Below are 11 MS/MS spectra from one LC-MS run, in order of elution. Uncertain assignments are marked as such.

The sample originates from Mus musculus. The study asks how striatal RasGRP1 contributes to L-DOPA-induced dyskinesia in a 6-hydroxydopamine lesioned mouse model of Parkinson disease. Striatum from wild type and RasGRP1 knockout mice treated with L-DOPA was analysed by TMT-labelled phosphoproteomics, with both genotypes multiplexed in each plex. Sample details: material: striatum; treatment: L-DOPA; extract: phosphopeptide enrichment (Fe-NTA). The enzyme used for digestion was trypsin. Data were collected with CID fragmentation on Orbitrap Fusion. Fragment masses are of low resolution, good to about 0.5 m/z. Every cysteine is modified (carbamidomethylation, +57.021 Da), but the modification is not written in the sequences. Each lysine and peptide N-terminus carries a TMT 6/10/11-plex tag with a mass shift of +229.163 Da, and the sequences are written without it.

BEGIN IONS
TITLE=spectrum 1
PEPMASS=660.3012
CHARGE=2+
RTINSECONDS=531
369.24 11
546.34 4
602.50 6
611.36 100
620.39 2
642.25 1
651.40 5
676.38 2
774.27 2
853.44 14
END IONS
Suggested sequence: SGGDTHS[Phospho]PPR [about even]; SGGDT[Phospho]HSPPR [less likely]
The fragments leave the site open.
Assigned peaks (best match):
| m/z | ion |
|---|---|
| 369.24 | y3 |
| 546.34 | b4 |
| 676.38 | y6-98 |
| 853.44 | b7-98 |
| 611.36 | prec-98^2 |
| 651.40 | prec-18^2 |

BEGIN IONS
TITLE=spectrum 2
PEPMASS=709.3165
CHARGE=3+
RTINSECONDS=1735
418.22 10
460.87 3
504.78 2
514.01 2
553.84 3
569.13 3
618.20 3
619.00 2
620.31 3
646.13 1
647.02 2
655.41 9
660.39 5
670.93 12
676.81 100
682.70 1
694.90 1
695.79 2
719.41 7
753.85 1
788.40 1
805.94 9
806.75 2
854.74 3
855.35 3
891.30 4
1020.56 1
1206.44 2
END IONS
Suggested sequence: RHS[Phospho]TEGEEGDVSDVGSR [more likely than not]; RHST[Phospho]EGEEGDVSDVGSR [less likely]
The fragments leave the site open.
Assigned peaks (best match):
| m/z | ion |
|---|---|
| 418.22 | y4 |
| 620.31 | y6 |
| 719.41 | y7 |
| 891.30 | y9 |
| 1206.44 | y12 |
| 460.87 | b5^2 |
| 553.84 | b7^2 |
| 618.20 | b8^2 |
| 854.74 | b13^2 |
| 504.78 | b7-98^2 |
| 569.13 | b8-98^2 |
| 655.41 | b10-98^2 |
| 805.94 | b13-98^2 |
| 855.35 | b14-98^2 |
| 676.81 | prec-98^3 |

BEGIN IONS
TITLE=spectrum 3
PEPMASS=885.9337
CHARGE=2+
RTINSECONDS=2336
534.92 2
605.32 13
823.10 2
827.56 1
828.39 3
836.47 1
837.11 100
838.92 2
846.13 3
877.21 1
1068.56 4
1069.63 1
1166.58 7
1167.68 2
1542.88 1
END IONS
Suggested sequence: MEDPQRS[Phospho]QNK [about even]
Assigned peaks:
| m/z | ion |
|---|---|
| 1166.58 | y7 |
| 605.32 | b3 |
| 1068.56 | y7-98 |
| 837.11 | prec-98^2 |
| 1167.68 | y7 iso1 |

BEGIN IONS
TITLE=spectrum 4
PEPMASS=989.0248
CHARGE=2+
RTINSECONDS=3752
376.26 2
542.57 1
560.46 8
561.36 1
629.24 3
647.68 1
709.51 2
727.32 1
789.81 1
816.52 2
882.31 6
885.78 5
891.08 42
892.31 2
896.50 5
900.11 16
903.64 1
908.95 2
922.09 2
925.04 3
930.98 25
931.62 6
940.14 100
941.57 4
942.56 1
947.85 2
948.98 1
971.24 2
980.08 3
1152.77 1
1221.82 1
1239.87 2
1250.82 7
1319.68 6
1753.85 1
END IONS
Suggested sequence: AGTKS[Phospho]PAVS[Phospho]PSK [highly likely]
Modified residues: phosphorylation on S5 and phosphorylation on S9
Assigned peaks:
| m/z | ion |
|---|---|
| 376.26 | y1 |
| 560.46 | y3 |
| 727.32 | y4 |
| 816.52 | b4 |
| 1250.82 | b8 |
| 629.24 | y4-98 |
| 896.50 | y7-98 |
| 885.78 | b5-98 |
| 1152.77 | b8-98 |
| 1319.68 | b9-98 |
| 940.14 | prec-98^2 |
| 980.08 | prec-18^2 |
| 561.36 | y3 iso1 |

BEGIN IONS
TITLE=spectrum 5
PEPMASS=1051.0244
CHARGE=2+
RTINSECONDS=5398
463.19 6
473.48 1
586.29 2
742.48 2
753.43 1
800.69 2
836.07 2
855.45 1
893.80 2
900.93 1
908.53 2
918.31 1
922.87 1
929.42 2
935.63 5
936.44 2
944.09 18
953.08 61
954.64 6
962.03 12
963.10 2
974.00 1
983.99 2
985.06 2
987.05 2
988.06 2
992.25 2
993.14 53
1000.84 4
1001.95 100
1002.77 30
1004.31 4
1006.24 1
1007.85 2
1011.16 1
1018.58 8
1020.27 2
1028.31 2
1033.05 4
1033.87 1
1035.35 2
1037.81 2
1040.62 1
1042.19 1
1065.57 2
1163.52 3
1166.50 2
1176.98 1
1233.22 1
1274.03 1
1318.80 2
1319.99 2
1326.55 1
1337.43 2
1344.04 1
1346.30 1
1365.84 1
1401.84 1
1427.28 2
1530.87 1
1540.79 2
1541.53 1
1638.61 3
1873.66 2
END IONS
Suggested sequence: SSS[Phospho]IS[Phospho]SIDKDSK [less likely]; SSS[Phospho]ISS[Phospho]IDKDSK [less likely]; S[Phospho]SSIS[Phospho]SIDKDSK [less likely]; S[Phospho]SSISS[Phospho]IDKDSK [less likely]
The fragments leave the site open.
Assigned peaks (best match):
| m/z | ion |
|---|---|
| 463.19 | y2 |
| 935.63 | y4 |
| 1163.52 | y6 |
| 1638.61 | b10 |
| 586.29 | b4-98 |
| 953.08 | b7-98 |
| 1001.95 | prec-98^2 |
| 936.44 | y4 iso1 |

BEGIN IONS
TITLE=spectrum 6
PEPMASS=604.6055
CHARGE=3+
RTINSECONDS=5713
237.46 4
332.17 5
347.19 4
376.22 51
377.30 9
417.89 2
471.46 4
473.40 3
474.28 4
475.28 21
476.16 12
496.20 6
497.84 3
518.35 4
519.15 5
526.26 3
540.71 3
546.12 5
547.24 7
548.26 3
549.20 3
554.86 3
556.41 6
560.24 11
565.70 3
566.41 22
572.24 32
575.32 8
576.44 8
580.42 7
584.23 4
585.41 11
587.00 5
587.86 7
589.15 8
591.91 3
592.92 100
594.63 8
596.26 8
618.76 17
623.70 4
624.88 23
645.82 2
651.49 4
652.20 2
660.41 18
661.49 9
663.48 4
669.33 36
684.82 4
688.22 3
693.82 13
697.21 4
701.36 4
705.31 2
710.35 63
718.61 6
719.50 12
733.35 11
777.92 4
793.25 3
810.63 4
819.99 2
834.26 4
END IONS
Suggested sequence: FPEGS[Phospho]DNS[Phospho]NVK [almost certain]
Modified residues: phosphorylation on S5 and phosphorylation on S8
Assigned peaks:
| m/z | ion |
|---|---|
| 376.22 | y1 |
| 475.28 | y2 |
| 474.28 | b2 |
| 669.33 | b9^2 |
| 585.41 | b3-18 |
| 575.32 | a3 |
| 660.41 | b4 or b9-18^2 |
| 572.24 | prec-98^3 |

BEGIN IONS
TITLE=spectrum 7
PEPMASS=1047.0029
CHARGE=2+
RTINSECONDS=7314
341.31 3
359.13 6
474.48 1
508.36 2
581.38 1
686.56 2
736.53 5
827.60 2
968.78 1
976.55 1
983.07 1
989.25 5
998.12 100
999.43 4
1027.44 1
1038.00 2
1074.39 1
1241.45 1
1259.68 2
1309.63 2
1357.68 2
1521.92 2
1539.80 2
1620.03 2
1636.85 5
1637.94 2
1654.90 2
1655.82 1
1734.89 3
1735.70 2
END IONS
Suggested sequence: YDLDFKS[Phospho]PDDPSR [highly likely]
Modified residues: phosphorylation on S7
Assigned peaks:
| m/z | ion |
|---|---|
| 359.13 | y3 |
| 1357.68 | y9 |
| 508.36 | b2 |
| 736.53 | b4 |
| 1620.03 | b9 |
| 1734.89 | b10 |
| 341.31 | y3-18 |
| 1259.68 | y9-98 |
| 1309.63 | b7-98 |
| 1521.92 | b9-98 |
| 1636.85 | b10-98 |
| 998.12 | prec-98^2 |
| 1637.94 | b10-98 iso1 |
| 1735.70 | b10 iso1 |

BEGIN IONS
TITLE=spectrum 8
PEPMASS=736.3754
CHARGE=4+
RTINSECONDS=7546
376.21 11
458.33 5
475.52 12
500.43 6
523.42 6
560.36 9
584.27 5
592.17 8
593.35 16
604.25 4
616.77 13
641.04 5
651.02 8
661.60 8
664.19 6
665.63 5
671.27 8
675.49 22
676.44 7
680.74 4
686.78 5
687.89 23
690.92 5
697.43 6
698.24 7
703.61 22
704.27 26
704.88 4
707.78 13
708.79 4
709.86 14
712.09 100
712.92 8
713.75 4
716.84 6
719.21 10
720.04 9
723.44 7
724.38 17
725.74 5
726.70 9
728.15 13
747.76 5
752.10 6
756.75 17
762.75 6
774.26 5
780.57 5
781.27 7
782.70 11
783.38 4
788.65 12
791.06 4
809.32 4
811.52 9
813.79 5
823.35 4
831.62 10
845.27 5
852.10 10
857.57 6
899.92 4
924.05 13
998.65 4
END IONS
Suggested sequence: LDNVGETRS[Phospho]PQDRS[Phospho]PILAEVK [highly likely]; LDNVGET[Phospho]RSPQDRS[Phospho]PILAEVK [less likely]
The fragments leave the site open.
Modified residues: phosphorylation on S9 and phosphorylation on S14
Assigned peaks (best match):
| m/z | ion |
|---|---|
| 376.21 | y1 |
| 475.52 | y2 |
| 675.49 | y4 |
| 788.65 | y5 |
| 998.65 | y7 |
| 831.62 | y12^2 |
| 671.27 | b4 |
| 857.57 | b6 |
| 811.52 | b12^2 |
| 641.04 | b10-98^2 |
| 704.88 | b11-98^2 |
| 924.05 | b14-98^2 |
| 719.21 | y10^2 or b16^3 |
| 782.70 | y12-98^2 or y11^2 |
| 712.09 | prec-98^4 |
| 676.44 | y4 iso1 |

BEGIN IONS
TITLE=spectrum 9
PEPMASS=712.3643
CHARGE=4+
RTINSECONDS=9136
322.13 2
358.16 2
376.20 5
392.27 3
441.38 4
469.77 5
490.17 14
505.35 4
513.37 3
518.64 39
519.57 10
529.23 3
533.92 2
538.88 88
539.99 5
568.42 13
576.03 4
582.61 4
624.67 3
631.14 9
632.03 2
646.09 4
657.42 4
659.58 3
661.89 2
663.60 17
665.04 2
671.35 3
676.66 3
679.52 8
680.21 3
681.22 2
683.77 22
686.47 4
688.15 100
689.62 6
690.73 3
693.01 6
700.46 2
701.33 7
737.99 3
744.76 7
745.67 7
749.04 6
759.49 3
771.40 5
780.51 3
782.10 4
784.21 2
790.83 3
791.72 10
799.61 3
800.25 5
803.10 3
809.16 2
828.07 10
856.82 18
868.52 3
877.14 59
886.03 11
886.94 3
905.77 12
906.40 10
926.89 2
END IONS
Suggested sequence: APGMAPQMEQQSLLVPGS[Phospho]PGGQK [highly likely]
Modified residues: phosphorylation on S18
Assigned peaks:
| m/z | ion |
|---|---|
| 376.20 | y1 |
| 518.64 | y8^2 |
| 657.42 | b5 |
| 856.82 | b14^2 |
| 905.77 | b15^2 |
| 568.42 | y9^2 or b4-18 |
| 688.15 | prec-98^4 |

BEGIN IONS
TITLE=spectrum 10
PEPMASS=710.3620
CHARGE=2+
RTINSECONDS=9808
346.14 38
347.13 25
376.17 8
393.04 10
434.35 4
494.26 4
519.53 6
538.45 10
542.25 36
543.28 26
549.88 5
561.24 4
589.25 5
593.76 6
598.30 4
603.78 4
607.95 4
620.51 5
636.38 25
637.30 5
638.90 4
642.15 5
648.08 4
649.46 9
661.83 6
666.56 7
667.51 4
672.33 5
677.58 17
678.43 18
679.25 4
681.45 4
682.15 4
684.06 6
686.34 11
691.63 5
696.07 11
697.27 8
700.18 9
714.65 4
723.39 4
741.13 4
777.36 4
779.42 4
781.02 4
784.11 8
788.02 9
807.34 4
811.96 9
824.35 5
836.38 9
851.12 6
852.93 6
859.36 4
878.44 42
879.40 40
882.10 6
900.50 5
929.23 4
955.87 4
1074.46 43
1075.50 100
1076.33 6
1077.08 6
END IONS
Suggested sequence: SPTS[Phospho]PVPVPVM [more likely than not]; SPT[Phospho]SPVPVPVM [less likely]; S[Phospho]PTSPVPVPVM [less likely]
The fragments leave the site open.
Assigned peaks (best match):
| m/z | ion |
|---|---|
| 346.14 | y3 |
| 542.25 | y5 |
| 682.15 | b4 |
| 779.42 | b5 |
| 878.44 | b6 |
| 1074.46 | b8 |
| 807.34 | y8-98 |
| 681.45 | b5-98 |

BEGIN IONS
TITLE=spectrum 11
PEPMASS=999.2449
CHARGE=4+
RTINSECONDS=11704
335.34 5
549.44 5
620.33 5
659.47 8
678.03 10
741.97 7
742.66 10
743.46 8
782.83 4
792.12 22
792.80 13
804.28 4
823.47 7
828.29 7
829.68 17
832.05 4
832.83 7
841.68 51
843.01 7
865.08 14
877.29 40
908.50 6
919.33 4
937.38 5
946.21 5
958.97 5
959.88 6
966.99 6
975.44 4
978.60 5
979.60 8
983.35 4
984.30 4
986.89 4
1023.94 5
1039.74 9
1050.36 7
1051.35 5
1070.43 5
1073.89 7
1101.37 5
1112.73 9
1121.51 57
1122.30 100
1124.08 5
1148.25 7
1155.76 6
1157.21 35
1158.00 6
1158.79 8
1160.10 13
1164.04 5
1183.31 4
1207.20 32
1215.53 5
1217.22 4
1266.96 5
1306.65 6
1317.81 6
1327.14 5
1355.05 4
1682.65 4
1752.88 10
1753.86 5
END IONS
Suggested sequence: LAS[Phospho]PSGSTSSGLEVVAPEVTSAPVSGPGILDDSATICR [less likely]; LASPSGSTS[Phospho]SGLEVVAPEVTSAPVSGPGILDDSATICR [less likely]; LASPSGS[Phospho]TSSGLEVVAPEVTSAPVSGPGILDDSATICR [less likely]; LASPSGSTSS[Phospho]GLEVVAPEVTSAPVSGPGILDDSATICR [less likely]
The fragments leave the site open.
Assigned peaks (best match):
| m/z | ion |
|---|---|
| 620.33 | y5 |
| 937.38 | y8 |
| 1050.36 | y9 |
| 659.47 | y12^2 |
| 829.68 | y16^2 |
| 865.08 | y17^2 |
| 908.50 | y18^2 |
| 958.97 | y19^2 |
| 1121.51 | y22^2 |
| 1157.21 | y23^2 |
| 1752.88 | b16 |
| 877.29 | b16^2 |
| 1039.74 | b19^2 |
| 1266.96 | b24^2 |
| 919.33 | y8-18 |
| 1112.73 | y22-18^2 |
| 792.80 | b15-98^2 |
| 1160.10 | b22-18^2 |
| 678.03 | b4 or b12^2 |
| 742.66 | b13^2 or b14-98^2 |
| 841.68 | b15^2 or b25-98^3 |
| 1051.35 | y9 iso1 |
| 1753.86 | b16 iso1 |